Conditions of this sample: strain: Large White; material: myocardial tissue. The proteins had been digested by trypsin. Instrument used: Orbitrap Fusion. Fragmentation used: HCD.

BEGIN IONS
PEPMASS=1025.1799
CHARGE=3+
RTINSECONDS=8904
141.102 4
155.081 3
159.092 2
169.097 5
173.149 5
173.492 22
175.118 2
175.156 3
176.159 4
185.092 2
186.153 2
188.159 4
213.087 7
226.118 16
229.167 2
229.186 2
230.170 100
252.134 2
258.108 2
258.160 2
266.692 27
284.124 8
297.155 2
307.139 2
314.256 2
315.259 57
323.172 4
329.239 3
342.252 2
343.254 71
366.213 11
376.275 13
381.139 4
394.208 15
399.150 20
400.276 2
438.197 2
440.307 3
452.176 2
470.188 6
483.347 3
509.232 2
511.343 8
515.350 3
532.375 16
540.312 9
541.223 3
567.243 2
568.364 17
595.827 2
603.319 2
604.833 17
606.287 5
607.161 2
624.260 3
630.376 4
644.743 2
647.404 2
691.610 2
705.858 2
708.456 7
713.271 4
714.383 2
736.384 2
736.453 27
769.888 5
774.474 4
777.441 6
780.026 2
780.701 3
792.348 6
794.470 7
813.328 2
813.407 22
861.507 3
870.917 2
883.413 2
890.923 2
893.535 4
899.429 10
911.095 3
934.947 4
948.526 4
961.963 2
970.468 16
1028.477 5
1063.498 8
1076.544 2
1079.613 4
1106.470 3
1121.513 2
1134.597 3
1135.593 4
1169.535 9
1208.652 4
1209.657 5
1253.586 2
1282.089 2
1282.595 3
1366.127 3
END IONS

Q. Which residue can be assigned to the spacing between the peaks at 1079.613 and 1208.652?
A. gap=129.039; residue=glutamate (E); residue mass=129.043

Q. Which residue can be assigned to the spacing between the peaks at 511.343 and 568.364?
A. With a residue mass of 57.021, glycine (G) matches the gap of 57.021.

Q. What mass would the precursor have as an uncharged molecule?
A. Subtract 1.00728 from the m/z and multiply the result by 3: 3072.518 Da.

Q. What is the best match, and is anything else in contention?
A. (tmt)-IPAGPAPDADAAGDSGASDEWVFDRK(tmt)
ID confidence: almost certain

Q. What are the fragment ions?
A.
ion	m/z
int PA-CO	141.102
int GP	155.081
imm W	159.092
int PA	169.097
int PD-CO	185.092
int PD	213.087
int PAG	226.118
tag ion	230.170
int ADA	258.108
y2++	266.692
int APD	284.124
int AGPA	297.155
a1	315.259
int PAGP	323.172
b1	343.254
y1	376.275
int PAGPA	394.208
int PDAD	399.150
b2	440.307
int PDADA	470.188
a3	483.347
b3	511.343
y2-NH3	515.350
y2	532.375
y6++	540.312
int PDADAA	541.223
int PAPDAD	567.243
b4	568.364
y7-H2O++	595.827
y7++	604.833
y3-NH3	630.376
y3	647.404
y9++	705.858
a6	708.456
b6	736.453
y11++	769.888
y4-NH3	777.441
y4	794.470
y12++	813.407
y13++	870.917
y14-NH3++	890.923
y5	893.535
y14++	899.429
y25+++	911.095
y15++	934.947
b8	948.526
y16-NH3++	961.963
y16++	970.468
y18++	1063.498
y6	1079.613
b10	1134.597
b10 isotope	1135.593
y20++	1169.535
y7	1208.652
y7 isotope	1209.657
y22++	1253.586
y23++	1282.089
y23++ isotope	1282.595
y25++	1366.127